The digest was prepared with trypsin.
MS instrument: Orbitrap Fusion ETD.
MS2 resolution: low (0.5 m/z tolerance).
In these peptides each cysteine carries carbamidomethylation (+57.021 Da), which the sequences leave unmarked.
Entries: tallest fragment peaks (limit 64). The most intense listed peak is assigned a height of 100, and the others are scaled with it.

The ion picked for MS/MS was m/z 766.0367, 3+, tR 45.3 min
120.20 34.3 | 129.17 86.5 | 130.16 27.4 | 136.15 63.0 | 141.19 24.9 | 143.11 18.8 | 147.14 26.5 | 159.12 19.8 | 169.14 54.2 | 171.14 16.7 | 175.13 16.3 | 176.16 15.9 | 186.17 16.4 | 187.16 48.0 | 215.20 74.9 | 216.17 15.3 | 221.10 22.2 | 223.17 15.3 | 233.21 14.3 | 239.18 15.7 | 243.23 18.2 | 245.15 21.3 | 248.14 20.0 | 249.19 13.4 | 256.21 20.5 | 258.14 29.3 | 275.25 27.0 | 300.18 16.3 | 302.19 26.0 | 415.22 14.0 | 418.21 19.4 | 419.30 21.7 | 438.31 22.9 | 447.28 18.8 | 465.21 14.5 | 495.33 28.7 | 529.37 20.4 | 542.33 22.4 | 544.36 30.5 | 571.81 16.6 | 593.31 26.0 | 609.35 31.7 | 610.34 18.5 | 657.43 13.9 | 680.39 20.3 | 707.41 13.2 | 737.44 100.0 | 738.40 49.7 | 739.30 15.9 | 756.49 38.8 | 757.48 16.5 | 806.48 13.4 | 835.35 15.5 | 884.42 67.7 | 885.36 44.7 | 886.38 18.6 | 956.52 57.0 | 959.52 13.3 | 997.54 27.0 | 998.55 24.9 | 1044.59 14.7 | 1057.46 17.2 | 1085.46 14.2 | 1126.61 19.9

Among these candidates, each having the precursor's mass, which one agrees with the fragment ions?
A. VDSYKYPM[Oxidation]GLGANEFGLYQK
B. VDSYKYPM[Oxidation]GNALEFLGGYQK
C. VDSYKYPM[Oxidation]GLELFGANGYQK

C, which is VDSYKYPM[Oxidation]GLELFGANGYQK.

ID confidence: very high
Labelled peaks: 120.20 = imm(F), 129.17 = y_1-H2O, 136.15 = imm(Y), 147.14 = y_1, 187.16 = a_2, 215.20 = b_2, 275.25 = y_2, 302.19 = b_3, 438.31 = y_3, 447.28 = b_4-H2O, 465.21 = b_4, 495.33 = y_4, 529.37 = b_9++, 593.31 = b_5, 609.35 = y_5, 680.39 = y_6, 737.44 = y_7, 738.40 = y_7 13C, 756.49 = b_6, 757.48 = b_6 13C, 884.42 = y_8, 885.36 = y_8 13C, 997.54 = y_9, 1057.46 = b_9, 1126.61 = y_10